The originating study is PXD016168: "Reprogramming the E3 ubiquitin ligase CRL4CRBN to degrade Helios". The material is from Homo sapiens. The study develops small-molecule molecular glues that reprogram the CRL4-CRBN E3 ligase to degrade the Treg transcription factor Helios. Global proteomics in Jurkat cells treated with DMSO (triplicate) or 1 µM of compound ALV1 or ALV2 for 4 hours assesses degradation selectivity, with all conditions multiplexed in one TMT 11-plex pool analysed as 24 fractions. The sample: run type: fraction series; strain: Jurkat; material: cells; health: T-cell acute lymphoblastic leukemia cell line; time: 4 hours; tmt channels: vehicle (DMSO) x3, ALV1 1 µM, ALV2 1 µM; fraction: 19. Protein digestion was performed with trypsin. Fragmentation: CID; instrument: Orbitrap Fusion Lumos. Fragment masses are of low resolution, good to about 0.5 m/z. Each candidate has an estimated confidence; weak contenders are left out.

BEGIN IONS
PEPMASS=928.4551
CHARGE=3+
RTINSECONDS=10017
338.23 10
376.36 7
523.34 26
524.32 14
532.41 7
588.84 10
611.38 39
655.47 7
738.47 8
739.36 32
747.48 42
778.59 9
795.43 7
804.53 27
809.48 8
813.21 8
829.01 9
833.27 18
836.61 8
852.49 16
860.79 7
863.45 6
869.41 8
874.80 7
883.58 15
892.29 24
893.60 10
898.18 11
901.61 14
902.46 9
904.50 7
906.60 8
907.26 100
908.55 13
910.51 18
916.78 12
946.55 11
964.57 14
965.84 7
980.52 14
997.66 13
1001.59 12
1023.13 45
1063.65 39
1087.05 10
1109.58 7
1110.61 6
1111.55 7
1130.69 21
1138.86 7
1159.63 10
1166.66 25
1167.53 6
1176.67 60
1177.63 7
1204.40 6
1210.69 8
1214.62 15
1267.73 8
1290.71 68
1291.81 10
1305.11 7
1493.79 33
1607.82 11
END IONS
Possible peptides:
- [TMT6plex]-NFDQETVINPETGEQIQSWYR | 0.99
Calculated monoisotopic mass: 2782.3401 Da; Precursor error: +1.2 ppm; Intensity explained: 65%; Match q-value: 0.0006; Species: Homo sapiens; Neutral mass: 2782.343 Da; Termini: one end was not made by the enzyme; Order not shown by the fragments: N1-E5, P10-E11
Peak assignments: 1290.71 [b9] | 1176.67 [b8] | 1023.13 [b16++] | 747.48 [y12++] | 1063.65 [b7] | 611.38 [y4] | 1493.79 [y12] | 739.36 [y5] | 804.53 [y13++] | 1166.66 [y9] | 1130.69 [b18++] | 910.51 [y15++] | 852.49 [y6] | 1214.62 [b19-H2O++] | 524.32 [y3] | 964.57 [b6] | 980.52 [y7] | 901.61 [y15-H2O++] | 946.55 [b6-H2O] | 1607.82 [y13] | 338.23 [y2] | 588.84 [b8++] | 1087.05 [b17++] | 1159.63 [b8-NH3] | 1291.81 [b9 isotope] | 893.60 [b14-H2O++] | 829.01 [b13-H2O++] | 738.47 [y12-H2O++] | 1267.73 [y10] | 809.48 [b12++] | 1305.11 [b20++] | 1177.63 [b8 isotope] | 795.43 [y13-H2O++] | 532.41 [b7++] | 1109.58 [y8] | 1167.53 [y9 isotope] | 863.45 [b5]